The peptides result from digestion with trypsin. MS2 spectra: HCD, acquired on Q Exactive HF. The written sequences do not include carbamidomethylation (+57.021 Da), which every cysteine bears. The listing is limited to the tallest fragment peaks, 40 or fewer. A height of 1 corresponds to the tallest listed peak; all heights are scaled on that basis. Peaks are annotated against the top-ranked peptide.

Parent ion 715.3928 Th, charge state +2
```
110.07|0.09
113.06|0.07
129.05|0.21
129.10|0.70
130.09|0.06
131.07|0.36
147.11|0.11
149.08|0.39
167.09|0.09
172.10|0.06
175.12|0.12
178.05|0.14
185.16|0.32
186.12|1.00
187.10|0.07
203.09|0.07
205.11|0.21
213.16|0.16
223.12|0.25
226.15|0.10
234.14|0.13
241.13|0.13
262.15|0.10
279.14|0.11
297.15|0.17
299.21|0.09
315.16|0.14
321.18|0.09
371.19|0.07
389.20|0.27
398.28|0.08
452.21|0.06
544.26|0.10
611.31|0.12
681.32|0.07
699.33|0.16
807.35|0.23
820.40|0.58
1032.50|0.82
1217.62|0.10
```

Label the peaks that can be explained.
{"y1 +K": 147.11, "y2 +S": 234.14, "y3 +S": 321.18, "y4 +M": 452.21, "y7 +PEE": 807.35, "y9 +PK": 1032.50, "y11 +GK": 1217.62, "b2 +VL": 213.16, "b4 +GK": 398.28, "y1-H2O": 129.10, "y1-NH3": 130.09, "a2": 185.16, "internal-LGK": 299.21}

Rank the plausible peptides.
* VLGKPKPEEMSSK 99%

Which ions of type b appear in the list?
b2 and b4.

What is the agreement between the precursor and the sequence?
Expected m/z 715.3896; deviation +4.5 ppm.

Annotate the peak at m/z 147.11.
At m/z 147.11 the ion is y1, which denotes the last residue (K), charge 1+.

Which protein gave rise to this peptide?
Myosin light chain 4 (Myl4, P09541), residues 93 to 105.